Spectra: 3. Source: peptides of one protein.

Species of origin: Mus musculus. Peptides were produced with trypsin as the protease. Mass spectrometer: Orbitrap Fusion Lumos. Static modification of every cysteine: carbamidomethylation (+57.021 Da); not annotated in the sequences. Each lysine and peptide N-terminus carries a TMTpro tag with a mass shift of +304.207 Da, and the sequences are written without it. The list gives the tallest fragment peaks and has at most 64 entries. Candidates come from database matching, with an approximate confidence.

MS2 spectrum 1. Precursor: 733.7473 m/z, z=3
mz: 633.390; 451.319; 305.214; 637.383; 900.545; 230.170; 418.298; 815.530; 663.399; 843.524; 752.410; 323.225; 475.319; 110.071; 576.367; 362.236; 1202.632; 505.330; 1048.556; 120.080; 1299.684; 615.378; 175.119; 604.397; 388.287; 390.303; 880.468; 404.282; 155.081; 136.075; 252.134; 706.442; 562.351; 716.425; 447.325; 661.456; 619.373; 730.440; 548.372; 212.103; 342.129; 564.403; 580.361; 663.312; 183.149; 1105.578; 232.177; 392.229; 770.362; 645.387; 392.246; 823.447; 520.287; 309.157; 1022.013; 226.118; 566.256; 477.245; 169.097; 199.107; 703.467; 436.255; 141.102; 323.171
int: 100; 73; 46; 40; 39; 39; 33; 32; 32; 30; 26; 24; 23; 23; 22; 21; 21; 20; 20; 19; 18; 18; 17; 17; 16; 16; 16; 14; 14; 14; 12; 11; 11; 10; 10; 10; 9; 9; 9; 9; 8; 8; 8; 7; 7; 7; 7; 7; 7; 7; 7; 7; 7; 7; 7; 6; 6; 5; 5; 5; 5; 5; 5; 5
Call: GLTGPIGPPGPAGAN[Deamidated]GEK
P(correct): 99%
Ions assigned:
* 141.102 = internal PA-CO
* 155.081 = internal GP
* 169.097 = internal PA
* 226.118 = internal GPA
* 252.134 = internal GPP
* 305.214 = cleaved tag
* 309.157 = internal GPPG
* 323.171 = internal PGPA
* 362.236 = b1
* 447.325 = a2
* 451.319 = y1
* 475.319 = b2
* 477.245 = internal PPGPAG
* 548.372 = a3
* 562.351 = y2-H2O
* 576.367 = b3
* 580.361 = y2
* 615.378 = b4-H2O
* 619.373 = y3-H2O
* 633.390 = b4
* 637.383 = y3
* 730.440 = b5
* 752.410 = y4
* 815.530 = a6
* 823.447 = y5
* 843.524 = b6
* 880.468 = y6
* 900.545 = b7
* 1048.556 = y8
* 1105.578 = y9
* 1202.632 = y10
* 1299.684 = y11

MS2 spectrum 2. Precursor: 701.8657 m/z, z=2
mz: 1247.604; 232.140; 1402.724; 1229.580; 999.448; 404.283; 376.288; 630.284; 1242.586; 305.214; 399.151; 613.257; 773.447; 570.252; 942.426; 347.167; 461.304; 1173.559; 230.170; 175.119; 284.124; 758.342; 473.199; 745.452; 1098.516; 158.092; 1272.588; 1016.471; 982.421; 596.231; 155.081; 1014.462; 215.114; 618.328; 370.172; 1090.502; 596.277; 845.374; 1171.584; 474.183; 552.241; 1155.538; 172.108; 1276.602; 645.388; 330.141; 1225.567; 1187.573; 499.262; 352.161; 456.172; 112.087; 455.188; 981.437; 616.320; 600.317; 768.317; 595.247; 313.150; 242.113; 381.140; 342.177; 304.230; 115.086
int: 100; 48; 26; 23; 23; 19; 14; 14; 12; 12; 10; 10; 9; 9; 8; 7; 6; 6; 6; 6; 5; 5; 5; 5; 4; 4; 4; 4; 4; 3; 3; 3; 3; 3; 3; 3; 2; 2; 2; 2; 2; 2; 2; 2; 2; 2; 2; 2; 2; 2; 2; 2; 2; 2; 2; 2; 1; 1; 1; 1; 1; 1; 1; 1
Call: VGPSGAPGEDGR
P(correct): 99%
Ions assigned:
* 112.087 = Imm-R-NH3
* 158.092 = y1-NH3
* 175.119 = y1
* 215.114 = y2-NH3
* 232.140 = y2
* 242.113 = internal GPS
* 284.124 = internal PGE
* 305.214 = cleaved tag
* 313.150 = internal PSGA
* 330.141 = y3-NH3
* 347.167 = y3
* 376.288 = a1
* 399.151 = internal PGED
* 404.283 = b1
* 456.172 = internal PGEDG
* 461.304 = b2
* 613.257 = y6-NH3
* 630.284 = y6
* 645.388 = b4
* 745.452 = a6
* 758.342 = y8
* 773.447 = b6
* 845.374 = y9
* 942.426 = y10
* 981.437 = y11-H2O
* 982.421 = y11-NH3
* 999.448 = y11
* 1171.584 = b10
* 1402.724 = parent

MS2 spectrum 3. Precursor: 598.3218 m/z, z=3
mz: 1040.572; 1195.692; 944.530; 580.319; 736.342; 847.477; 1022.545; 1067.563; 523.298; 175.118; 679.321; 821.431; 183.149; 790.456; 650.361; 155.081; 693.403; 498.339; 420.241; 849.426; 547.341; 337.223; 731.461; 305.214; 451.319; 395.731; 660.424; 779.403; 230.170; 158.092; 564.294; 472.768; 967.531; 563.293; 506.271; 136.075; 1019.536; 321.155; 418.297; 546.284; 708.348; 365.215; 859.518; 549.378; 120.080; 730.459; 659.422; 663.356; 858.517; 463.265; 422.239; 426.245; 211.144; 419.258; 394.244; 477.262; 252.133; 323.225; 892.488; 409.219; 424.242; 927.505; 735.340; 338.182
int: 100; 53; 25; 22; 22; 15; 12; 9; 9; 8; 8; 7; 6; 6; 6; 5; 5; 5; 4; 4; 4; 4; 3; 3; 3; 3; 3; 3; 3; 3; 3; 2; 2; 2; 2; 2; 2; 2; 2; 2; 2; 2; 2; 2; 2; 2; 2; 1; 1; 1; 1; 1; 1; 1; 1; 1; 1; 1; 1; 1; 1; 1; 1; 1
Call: DGSN[Deamidated]GIPGPIGPPGPR
P(correct): 99%
Ions assigned:
* 155.081 = internal PG
* 158.092 = y1-NH3
* 175.118 = y1
* 183.149 = internal IP-CO
* 211.144 = internal IP
* 252.133 = internal PGP
* 305.214 = cleaved tag
* 365.215 = internal IPGP
* 395.731 = y8^2
* 409.219 = y4-NH3
* 420.241 = b1
* 422.239 = internal PGPIG
* 424.242 = y9^2
* 426.245 = y4
* 472.768 = y10^2
* 477.262 = b2
* 506.271 = y5-NH3
* 523.298 = y5
* 546.284 = b3-H2O
* 563.293 = y6-NH3
* 564.294 = b3
* 580.319 = y6
* 679.321 = b4
* 693.403 = y7
* 708.348 = a5
* 736.342 = b5
* 790.456 = y8
* 821.431 = a6
* 847.477 = y9
* 849.426 = b6
* 927.505 = y10-NH3
* 944.530 = y10

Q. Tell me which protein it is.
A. Collagen alpha-1(II) chain (Col2a1, P28481).

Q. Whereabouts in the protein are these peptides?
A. VGPSGAPGEDGR (575-586), GLTGPIGPPGPAGANGEK (786-803), DGSNGIPGPIGPPGPR (1175-1190).

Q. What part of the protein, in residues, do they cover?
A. The protein has 1487 residues and they cover 46 of them (3%).